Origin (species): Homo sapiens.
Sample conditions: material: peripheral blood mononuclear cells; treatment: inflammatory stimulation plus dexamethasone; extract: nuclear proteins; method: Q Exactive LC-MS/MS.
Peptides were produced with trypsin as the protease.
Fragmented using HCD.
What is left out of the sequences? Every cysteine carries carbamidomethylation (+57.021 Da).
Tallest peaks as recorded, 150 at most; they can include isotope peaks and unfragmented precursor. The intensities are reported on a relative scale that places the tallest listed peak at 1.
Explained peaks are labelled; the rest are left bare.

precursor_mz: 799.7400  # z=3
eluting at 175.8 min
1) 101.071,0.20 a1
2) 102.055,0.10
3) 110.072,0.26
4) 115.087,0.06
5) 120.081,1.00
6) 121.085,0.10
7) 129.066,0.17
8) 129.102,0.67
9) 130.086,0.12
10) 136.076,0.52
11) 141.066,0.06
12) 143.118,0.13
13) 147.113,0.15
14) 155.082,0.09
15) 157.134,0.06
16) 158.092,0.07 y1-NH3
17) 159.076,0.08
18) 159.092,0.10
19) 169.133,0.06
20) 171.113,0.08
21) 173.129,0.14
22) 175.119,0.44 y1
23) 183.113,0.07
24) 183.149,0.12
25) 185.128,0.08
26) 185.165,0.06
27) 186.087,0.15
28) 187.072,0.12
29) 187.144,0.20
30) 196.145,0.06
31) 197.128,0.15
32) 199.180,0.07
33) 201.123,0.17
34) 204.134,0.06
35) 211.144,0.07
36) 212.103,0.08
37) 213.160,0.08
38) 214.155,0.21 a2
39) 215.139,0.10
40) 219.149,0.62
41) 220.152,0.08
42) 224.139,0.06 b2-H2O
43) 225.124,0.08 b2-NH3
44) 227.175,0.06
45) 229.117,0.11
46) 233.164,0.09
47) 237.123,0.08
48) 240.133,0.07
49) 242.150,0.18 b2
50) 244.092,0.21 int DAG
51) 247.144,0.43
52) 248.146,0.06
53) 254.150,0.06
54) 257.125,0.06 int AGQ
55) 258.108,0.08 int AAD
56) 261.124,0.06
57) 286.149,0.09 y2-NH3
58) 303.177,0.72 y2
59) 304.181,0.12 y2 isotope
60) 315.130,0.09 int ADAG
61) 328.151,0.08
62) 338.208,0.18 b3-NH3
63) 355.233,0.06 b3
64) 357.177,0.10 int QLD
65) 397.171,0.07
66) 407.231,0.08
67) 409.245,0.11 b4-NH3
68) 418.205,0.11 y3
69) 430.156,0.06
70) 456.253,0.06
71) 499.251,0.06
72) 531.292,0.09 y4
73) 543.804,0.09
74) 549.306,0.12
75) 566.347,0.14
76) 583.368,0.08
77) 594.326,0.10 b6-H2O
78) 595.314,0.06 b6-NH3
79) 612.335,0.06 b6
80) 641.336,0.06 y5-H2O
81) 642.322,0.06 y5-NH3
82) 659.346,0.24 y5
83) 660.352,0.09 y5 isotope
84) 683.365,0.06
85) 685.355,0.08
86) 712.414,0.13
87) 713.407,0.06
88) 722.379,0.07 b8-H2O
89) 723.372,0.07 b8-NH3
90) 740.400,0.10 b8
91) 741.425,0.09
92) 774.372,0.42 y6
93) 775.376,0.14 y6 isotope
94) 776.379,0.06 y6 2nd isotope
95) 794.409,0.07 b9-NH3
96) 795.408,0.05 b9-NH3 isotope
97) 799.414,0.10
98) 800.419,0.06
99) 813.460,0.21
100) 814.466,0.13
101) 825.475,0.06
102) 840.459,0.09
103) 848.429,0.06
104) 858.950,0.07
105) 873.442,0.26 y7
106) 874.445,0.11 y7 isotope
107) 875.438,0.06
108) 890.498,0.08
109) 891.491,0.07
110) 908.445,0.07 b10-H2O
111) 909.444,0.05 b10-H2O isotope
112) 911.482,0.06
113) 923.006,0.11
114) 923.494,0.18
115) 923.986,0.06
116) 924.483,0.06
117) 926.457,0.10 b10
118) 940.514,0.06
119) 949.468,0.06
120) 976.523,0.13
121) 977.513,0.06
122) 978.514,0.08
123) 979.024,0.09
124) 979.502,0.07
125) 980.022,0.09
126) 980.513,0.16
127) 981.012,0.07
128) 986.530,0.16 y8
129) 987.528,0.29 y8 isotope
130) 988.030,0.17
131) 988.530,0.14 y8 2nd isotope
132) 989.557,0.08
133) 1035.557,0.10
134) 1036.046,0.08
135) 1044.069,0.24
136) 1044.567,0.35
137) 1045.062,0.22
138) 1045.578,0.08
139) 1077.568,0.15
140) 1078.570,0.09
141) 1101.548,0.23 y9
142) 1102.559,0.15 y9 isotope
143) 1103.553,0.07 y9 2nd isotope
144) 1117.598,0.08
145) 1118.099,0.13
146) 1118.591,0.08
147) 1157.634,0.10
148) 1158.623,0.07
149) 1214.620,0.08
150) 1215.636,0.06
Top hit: QILAADAGADAGQLDLVDQIDQR isolated at M+1 [90%]
Modified residues: none; Chemical formula: C100H166N30O38; Calculated monoisotopic mass: 2395.1979 Da; Intensity explained: 34%; Protein match: Zinc finger and BTB domain-containing protein 7A (ZBTB7A, O95365); Species: Homo sapiens; Observed mass: 2396.198 Da (M+1 peak); Residues whose order the peaks leave open: Q1-I2, A4-D6, A7-G8, A9-D10, A11-L14